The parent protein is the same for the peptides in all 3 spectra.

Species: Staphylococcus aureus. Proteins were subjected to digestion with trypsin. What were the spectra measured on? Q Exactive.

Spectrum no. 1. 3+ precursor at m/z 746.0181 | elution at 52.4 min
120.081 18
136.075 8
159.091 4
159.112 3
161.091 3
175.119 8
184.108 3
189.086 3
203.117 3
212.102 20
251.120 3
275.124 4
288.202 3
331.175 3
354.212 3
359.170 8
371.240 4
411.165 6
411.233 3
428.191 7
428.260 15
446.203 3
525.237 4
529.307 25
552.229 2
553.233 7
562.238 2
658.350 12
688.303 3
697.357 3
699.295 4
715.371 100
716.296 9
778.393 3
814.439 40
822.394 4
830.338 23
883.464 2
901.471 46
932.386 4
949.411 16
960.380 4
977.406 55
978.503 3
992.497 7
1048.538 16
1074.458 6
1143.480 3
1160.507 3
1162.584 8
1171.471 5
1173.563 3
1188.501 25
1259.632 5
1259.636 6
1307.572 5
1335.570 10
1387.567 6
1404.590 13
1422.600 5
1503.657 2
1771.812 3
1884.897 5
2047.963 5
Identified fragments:
y1 +R: 175.12
y3 +PV: 371.24
y4 +G: 428.26
y5 +T: 529.31
y6 +E: 658.35
y7 +G: 715.37
y8 +V: 814.44
y9 +S: 901.47
y10 +F: 1048.54
y11 +N: 1162.58
y12 +P: 1259.64
b4: 553.23
b5 +Y: 716.30
b6 +N: 830.34
b7 +F: 977.41
b8 +P: 1074.46
b9 +N: 1188.50
b10 +F: 1335.57
b11 +S: 1422.60
y3-NH3: 354.21
y4-NH3: 411.23
y7-H2O: 697.36
y9-H2O: 883.46
b7-NH3: 960.38
b9-NH3: 1171.47
b11-H2O: 1404.59
b12-H2O: 1503.66
a2: 251.12
a4: 525.24
a5: 688.30
a7: 949.41
a9: 1160.51
a10: 1307.57
internal-PN-CO: 184.11
internal-PN: 212.10
internal-HH: 275.12
internal-NFP: 359.17
internal-PNFS: 446.20
internal-HHYN: 552.23
internal-HYNF: 562.24
imm(F): 120.08
imm(Y): 136.08
Best match: FMHHYNFPNFSVGETGPVR
Confidence in the match: 99%

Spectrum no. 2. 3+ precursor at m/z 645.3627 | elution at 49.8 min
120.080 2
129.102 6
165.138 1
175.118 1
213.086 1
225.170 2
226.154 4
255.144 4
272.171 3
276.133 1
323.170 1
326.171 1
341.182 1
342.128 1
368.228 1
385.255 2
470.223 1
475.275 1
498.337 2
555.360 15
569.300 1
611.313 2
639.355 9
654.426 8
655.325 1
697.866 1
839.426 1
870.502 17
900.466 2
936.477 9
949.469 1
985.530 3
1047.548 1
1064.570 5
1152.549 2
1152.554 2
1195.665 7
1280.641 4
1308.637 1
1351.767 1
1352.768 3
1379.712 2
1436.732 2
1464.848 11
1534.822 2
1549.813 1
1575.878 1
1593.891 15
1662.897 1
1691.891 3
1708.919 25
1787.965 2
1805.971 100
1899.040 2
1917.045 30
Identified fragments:
y1 +R: 175.12
y2 +P: 272.17
y3 +L: 385.26
y4 +I: 498.34
y5 +G: 555.36
y6 +V: 654.43
y8 +SE: 870.50
y9 +D: 985.53
y11 +PL: 1195.67
y12 +R: 1351.77
y13 +I: 1464.85
y14 +E: 1593.89
y15 +D: 1708.92
y16 +P: 1805.97
b2 +KP: 226.15
b3 +D: 341.18
b4 +E: 470.22
b8^2+: 475.28
b9 +D: 1064.57
b11 +SE: 1280.64
b12 +V: 1379.71
b13 +G: 1436.73
b14 +I: 1549.81
b15 +L: 1662.90
y2-NH3: 255.14
y3-NH3: 368.23
y14-H2O: 1575.88
y15-NH3: 1691.89
y16-H2O: 1787.97
b3-H2O: 323.17
b9-NH3: 1047.55
precursor-H2O^3+: 639.36
internal-PD: 213.09
internal-PLD: 326.17
internal-PDE: 342.13
internal-PDEIR: 611.31
Best match: KPDEIRPLDSEVGILPR
Confidence in the match: 99%

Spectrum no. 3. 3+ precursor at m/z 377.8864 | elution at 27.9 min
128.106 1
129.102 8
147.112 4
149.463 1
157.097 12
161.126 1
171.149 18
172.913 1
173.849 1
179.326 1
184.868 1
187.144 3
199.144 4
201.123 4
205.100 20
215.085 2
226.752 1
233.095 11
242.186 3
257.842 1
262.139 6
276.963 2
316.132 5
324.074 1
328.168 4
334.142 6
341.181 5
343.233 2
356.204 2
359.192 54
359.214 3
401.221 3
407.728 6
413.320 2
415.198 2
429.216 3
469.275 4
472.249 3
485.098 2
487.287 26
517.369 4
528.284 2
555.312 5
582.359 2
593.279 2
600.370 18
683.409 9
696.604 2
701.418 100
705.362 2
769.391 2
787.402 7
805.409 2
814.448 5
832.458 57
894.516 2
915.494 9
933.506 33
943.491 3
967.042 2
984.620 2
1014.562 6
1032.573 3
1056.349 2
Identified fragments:
y1 +K: 147.11
y2 +D: 262.14
y3 +P: 359.19
y4 +K: 487.29
y5 +I: 600.37
y6 +T: 701.42
y7 +M: 832.46
y8 +T: 933.51
y9 +V: 1032.57
b2 +VV: 199.14
y1-H2O: 129.10
y3-H2O: 341.18
y4-H2O: 469.28
y5-H2O: 582.36
y6-H2O: 683.41
y7-H2O: 814.45
y7-H2O^2+: 407.73
y8-H2O: 915.49
y9-H2O: 1014.56
a2: 171.15
internal-VT: 201.12
internal-TM-CO: 205.10
internal-TM-H2O: 215.09
internal-TM: 233.10
internal-IK: 242.19
internal-TMT-H2O: 316.13
internal-TMT: 334.14
internal-TIK: 343.23
Best match: VVTMTIKPDK
Confidence in the match: 99%

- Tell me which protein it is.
  Polyribonucleotide nucleotidyltransferase (pnp, Q99UJ8).

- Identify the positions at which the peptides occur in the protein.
  KPDEIRPLDSEVGILPR (324-340), FMHHYNFPNFSVGETGPVR (380-398), VVTMTIKPDK (559-568).

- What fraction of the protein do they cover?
  Together they cover 46 out of 698 residues (7%).